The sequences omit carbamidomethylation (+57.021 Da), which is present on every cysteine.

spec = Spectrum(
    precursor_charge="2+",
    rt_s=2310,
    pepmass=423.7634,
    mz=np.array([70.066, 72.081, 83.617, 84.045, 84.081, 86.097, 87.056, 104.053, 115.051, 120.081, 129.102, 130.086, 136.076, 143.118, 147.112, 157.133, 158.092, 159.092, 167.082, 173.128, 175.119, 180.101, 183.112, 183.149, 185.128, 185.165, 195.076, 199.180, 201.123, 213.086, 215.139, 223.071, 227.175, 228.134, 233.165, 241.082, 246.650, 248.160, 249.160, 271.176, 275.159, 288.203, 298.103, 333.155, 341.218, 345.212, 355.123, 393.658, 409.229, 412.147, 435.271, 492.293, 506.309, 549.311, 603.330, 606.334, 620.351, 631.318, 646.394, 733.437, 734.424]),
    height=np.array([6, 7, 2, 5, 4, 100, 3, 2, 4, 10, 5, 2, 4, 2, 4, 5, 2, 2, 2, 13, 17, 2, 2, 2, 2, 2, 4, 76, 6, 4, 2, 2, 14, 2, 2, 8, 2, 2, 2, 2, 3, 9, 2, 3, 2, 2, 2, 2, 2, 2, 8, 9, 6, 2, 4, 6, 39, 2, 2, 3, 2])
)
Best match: LINAFLR
Conf.: 99%
Intensity explained: 67%
Bonds covered: 6 of 6
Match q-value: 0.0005
Neutral mass: 845.512 Da
Ion assignments: 175.119 is y1 +R, 288.203 is y2 +L, 435.271 is y3 +F, 506.309 is y4 +A, 620.351 is y5 +N, 733.437 is y6 +I, 227.175 is b2 +LI, 341.218 is b3 +N, 158.092 is y1-NH3, 271.176 is y2-NH3, 603.330 is y5-NH3, 199.180 is a2, 228.134 is internal IN, 333.155 is internal NAF, 86.097 is immonium L/I, 87.056 is immonium N, 120.081 is immonium F

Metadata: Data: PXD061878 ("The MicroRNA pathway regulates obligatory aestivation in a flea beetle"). The origin of the sample is Psylliodes chrysocephalus. Sample conditions: material: whole body, adult females (pool of 4). The proteins were cleaved with trypsin. Mass spectrometer: Q Exactive. Fragmentation method: HCD.